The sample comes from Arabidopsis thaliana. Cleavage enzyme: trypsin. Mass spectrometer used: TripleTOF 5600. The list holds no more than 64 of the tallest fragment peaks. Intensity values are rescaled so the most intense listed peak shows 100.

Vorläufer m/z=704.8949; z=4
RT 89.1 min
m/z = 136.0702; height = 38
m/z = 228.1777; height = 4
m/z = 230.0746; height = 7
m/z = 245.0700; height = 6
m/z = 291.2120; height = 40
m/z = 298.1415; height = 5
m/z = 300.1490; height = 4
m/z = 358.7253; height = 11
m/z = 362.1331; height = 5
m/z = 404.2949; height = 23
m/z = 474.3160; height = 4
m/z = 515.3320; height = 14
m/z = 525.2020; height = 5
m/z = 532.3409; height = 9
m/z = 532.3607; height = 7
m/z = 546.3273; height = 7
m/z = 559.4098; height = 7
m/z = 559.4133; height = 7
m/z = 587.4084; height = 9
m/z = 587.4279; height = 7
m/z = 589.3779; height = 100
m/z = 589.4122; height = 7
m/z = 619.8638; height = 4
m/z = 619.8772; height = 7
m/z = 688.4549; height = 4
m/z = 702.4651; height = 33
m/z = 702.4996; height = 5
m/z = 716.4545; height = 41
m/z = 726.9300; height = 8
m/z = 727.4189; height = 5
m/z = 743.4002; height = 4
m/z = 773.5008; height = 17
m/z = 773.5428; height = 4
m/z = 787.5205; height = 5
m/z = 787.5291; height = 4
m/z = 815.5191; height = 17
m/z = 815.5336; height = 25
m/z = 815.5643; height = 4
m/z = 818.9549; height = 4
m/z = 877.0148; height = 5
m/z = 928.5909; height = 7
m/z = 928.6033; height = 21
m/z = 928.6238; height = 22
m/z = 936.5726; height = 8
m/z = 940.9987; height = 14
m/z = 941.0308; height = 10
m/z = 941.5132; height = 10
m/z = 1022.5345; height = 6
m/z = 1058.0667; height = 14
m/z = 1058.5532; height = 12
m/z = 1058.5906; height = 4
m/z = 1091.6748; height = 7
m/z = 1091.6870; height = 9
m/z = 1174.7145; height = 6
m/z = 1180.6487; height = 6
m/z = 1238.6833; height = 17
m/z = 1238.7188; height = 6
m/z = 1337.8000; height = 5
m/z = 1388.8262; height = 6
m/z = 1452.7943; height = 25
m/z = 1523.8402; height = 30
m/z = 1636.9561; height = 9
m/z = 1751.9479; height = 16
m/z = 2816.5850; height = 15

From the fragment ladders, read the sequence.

Charge 4+ and m/z 704.8949 put the neutral mass of the precursor at 2815.550 Da.

In the y series, reading runs from the C-terminus and begins at water plus a proton (19.018):
y1 291.2120: +272.1942 = K(+144.10)
y2 404.2949: +113.0829 = L/I
y3 532.3607: +128.0658 = Q
y4 589.3779: +57.0172 = G
y5 702.4651: +113.0872 = L/I
y6 773.5008: +71.0357 = A
y7 936.5726: +163.0718 = Y
y9 1180.6487: +244.0761 = a gap (could be D + E, or M(+15.99) + P, in either order)
MH+ - last y ion: 1635.91 = an unread stretch

With a proton (1.007) as the starting point, the b ladder from the N-terminus reads:
b? 587.4084: +586.4011 = an unread stretch
b? 716.4545: +129.0461 = E
b? 815.5191: +99.0646 = V
b? 928.6033: +113.0842 = L/I
b? 1091.6748: +163.0715 = Y
b? 1238.7188: +147.0440 = M(+15.99)
b? 1337.8000: +99.0812 = V

b 1337.8000 plus y 1180.6487 differs from the neutral mass plus two protons by 299.12 = an unread stretch

These singly charged ions give only part of the sequence: [586.4011 Da]EVLYM[+15.9949]V[299.12 Da][244.0761 Da]YALGQLK[+144.1021]. Mass does not tell L from I, so L stands for either.

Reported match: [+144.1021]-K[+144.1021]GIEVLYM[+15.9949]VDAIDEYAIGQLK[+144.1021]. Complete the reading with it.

586.4011: [+144.1021]-K[+144.1021]GI, 586.405 by calculation
299.12: DAI, 299.148 by calculation
244.0761: DE, 244.070 by calculation
Its calculated mass is 2815.541 Da, and the precursor gives 2815.550.

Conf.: confident, 99%
Labelled peaks: 291.2120 y1 | 358.7253 b4 2+ | 404.2949 y2 | 515.3320 y3-NH3 | 525.2020 YM[+15.9949]VD internal | 532.3607 y3 | 559.4133 a3 | 587.4084 b3 | 589.3779 y4 | 619.8638 b8 2+ | 688.4549 a4 | 702.4651 y5 | 716.4545 b4 | 773.5008 y6 | 787.5291 a5 | 815.5191 b5 | 818.9549 b12 2+ | 928.6033 b6 | 936.5726 y7 | 940.9987 b14 2+ | 1022.5345 b15 2+ | 1058.0667 b16 2+ | 1091.6748 b7 | 1174.7145 b8-CH4SO | 1180.6487 y9 | 1238.7188 b8 | 1337.8000 b9 | 1452.7943 b10 | 1523.8402 b11 | 1751.9479 b13